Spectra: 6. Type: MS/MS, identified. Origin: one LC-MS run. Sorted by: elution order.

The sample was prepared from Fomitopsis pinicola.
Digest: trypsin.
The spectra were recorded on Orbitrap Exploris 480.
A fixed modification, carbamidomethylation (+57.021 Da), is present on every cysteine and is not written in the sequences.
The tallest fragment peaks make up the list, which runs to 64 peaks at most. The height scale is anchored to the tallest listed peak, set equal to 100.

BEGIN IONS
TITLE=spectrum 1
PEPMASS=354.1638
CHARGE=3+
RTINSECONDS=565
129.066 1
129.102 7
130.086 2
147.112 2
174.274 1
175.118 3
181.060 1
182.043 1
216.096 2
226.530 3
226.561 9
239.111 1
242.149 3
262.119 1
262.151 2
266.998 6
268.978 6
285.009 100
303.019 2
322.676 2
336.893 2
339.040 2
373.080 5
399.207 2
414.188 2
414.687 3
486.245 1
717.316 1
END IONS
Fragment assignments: y1 at 175.118 | b2 at 216.096 | y2 at 262.151 | y3 at 399.207 | y8-H2O(2+) at 414.188 | y8-NH3(2+) at 414.687 | y4 at 486.245 | y7 at 717.316
Best candidate: SQQGSSSHSR
Assignment confidence: 90%

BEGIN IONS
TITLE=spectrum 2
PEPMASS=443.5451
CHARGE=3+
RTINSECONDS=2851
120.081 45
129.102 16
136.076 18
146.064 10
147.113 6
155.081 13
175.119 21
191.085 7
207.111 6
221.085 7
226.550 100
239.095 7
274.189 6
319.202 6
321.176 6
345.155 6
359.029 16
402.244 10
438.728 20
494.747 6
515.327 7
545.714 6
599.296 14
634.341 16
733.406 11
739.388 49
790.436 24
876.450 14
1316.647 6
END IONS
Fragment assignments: imm. F at 120.081 | y1 at 175.119 | a2 at 191.085 | y2 at 274.189 | y7(2+) at 438.728 | y10(2+) at 599.296 | y6 at 739.388 | y7 at 876.450
Best candidate: MSSFHGNFFVR
Assignment confidence: 99%

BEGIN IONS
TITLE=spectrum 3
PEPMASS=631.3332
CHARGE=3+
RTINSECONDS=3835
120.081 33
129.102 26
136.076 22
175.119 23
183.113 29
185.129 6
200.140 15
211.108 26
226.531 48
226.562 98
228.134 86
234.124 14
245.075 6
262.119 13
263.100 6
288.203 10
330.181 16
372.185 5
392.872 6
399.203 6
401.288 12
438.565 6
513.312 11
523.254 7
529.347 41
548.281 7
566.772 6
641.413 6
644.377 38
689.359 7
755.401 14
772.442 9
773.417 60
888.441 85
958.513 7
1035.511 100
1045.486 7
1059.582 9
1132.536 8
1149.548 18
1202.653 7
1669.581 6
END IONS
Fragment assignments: imm. Y at 136.076 | y1 at 175.119 | a2 at 200.140 | b2-NH3 at 211.108 | b2 at 228.134 | internal-TAQA at 372.185 | y4 at 513.312 | y5 at 641.413 | y6 at 772.442 | y7 at 958.513 | y8 at 1059.582
Best candidate: INYTAQAATWMKPLQR
Assignment confidence: 90%

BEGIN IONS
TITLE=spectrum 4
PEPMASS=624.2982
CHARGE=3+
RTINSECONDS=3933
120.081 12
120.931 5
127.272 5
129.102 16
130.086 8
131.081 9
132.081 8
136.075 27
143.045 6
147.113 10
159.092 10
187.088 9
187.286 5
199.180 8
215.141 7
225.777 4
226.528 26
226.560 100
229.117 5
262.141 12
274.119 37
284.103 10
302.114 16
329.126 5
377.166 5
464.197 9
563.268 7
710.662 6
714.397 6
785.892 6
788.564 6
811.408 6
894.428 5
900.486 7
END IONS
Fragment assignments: y1-H2O at 129.102 | y1-NH3 at 130.086 | y1 at 147.113 | imm. W at 159.092 | y2 at 262.141 | a2 at 274.119 | b2-H2O at 284.103 | b2 at 302.114 | y3 at 377.166 | y4 at 464.197 | y5 at 563.268
Best candidate: DWLESQGHELIVSDDK
Assignment confidence: 90%

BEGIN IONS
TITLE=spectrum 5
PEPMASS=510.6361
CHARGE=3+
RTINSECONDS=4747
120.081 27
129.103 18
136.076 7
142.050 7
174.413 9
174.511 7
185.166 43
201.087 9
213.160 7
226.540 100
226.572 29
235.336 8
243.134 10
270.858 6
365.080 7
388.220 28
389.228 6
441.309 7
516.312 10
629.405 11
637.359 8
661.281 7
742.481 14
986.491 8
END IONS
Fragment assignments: imm. F at 120.081 | y1-H2O at 129.103 | a2 at 185.166 | b2 at 213.160 | y4 at 388.220 | y5 at 516.312 | y6 at 629.405 | y7 at 742.481
Best candidate: VLEAFDLLLKPGSK
Assignment confidence: 90%

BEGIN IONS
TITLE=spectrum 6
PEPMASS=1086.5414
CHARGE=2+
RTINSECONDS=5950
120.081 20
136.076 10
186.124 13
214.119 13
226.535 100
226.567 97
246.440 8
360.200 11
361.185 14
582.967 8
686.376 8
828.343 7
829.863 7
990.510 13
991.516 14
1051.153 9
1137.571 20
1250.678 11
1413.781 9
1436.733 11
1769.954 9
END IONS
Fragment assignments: imm. F at 120.081 | a2 at 186.124 | b2 at 214.119 | y3 at 360.200 | b3 at 361.185 | y9 at 990.510 | y9 M+1 at 991.516 | y10 at 1137.571 | y13 at 1436.733
Best candidate: NVFLDFGEIFPFLSADGQR
Assignment confidence: 90%